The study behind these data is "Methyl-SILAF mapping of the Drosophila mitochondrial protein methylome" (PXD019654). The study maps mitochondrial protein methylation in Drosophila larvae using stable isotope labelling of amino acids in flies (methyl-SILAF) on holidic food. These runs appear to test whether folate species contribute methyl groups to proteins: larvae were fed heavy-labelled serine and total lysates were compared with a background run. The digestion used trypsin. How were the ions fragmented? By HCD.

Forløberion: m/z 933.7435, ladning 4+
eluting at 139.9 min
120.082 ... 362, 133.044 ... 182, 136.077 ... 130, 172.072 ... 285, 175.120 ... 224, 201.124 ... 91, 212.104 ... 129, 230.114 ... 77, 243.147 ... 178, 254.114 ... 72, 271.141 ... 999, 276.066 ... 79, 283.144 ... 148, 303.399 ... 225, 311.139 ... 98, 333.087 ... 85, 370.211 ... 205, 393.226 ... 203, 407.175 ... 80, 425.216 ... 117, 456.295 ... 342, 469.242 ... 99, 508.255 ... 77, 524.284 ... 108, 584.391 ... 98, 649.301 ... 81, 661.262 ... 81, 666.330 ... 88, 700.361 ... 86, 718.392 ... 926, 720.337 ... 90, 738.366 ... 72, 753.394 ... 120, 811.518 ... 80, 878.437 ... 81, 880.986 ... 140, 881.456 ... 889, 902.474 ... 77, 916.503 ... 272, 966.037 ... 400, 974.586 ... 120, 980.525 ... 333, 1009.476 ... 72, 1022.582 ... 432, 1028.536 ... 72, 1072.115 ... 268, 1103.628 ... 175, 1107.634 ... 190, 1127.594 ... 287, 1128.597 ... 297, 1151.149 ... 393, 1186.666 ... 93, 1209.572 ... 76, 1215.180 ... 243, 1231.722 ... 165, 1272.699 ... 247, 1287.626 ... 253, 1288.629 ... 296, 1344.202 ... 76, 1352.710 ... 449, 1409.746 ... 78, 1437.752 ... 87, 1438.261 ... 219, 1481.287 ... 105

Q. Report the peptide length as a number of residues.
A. Residues: 37.

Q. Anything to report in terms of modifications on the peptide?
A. Yes - carbamidomethylation on C13.

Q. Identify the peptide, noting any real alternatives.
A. NGVVTAGTASGIC(cam)DGASAVIVASEEALKEYNLKPLAR (confident)

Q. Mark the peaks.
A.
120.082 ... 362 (unassigned), 133.044 ... 182 (immonium C(cam)), 136.077 ... 130 (immonium Y), 172.072 ... 285 (b2), 175.120 ... 224 (y1), 201.124 ... 91 (int. VT), 212.104 ... 129 (int. TAG-H2O), 230.114 ... 77 (int. TAG), 243.147 ... 178 (a3), 254.114 ... 72 (b3-NH3), 271.141 ... 999 (b3), 276.066 ... 79 (int. C(cam)D), 283.144 ... 148 (unassigned), 303.399 ... 225 (unassigned), 311.139 ... 98 (unassigned), 333.087 ... 85 (int. C(cam)DG), 370.211 ... 205 (b4), 393.226 ... 203 (unassigned), 407.175 ... 80 (unassigned), 425.216 ... 117 (unassigned), 456.295 ... 342 (y4), 469.242 ... 99 (unassigned), 508.255 ... 77 (unassigned), 524.284 ... 108 (b6-H2O), 584.391 ... 98 (y5), 649.301 ... 81 (unassigned), 661.262 ... 81 (unassigned), 666.330 ... 88 (unassigned), 700.361 ... 86 (b8), 718.392 ... 926 (unassigned), 720.337 ... 90 (unassigned), 738.366 ... 72 (unassigned), 753.394 ... 120 (b9-H2O), 811.518 ... 80 (y7), 878.437 ... 81 (unassigned), 880.986 ... 140 (y15 2+), 881.456 ... 889 (unassigned), 902.474 ... 77 (unassigned), 916.503 ... 272 (y16 2+), 966.037 ... 400 (y17 2+), 974.586 ... 120 (y8), 980.525 ... 333 (unassigned), 1009.476 ... 72 (unassigned), 1022.582 ... 432 (y18 2+), 1028.536 ... 72 (b12), 1072.115 ... 268 (y19 2+), 1103.628 ... 175 (y9), 1107.634 ... 190 (y20 2+), 1127.594 ... 287 (unassigned), 1128.597 ... 297 (unassigned), 1151.149 ... 393 (y21 2+), 1186.666 ... 93 (y22 2+), 1209.572 ... 76 (unassigned), 1215.180 ... 243 (y23 2+), 1231.722 ... 165 (y10), 1272.699 ... 247 (y24 2+), 1287.626 ... 253 (unassigned), 1288.629 ... 296 (unassigned), 1344.202 ... 76 (y25-NH3 2+), 1352.710 ... 449 (y25 2+), 1409.746 ... 78 (unassigned), 1437.752 ... 87 (y27 2+), 1438.261 ... 219 (y27 2+ isotope), 1481.287 ... 105 (y28 2+)
Likely also present: YFAGNLASGGAAGATSLC(cam)FVYPLDFAR, charge 3, m/z 932.79; its peaks: b2 = 311.139; y3 = 393.226; y4 = 508.255; b6 = 666.330; y6 = 718.392; y7 = 881.456; y8 = 980.525; b11 = 1009.476; y9 = 1127.594; y10 = 1287.626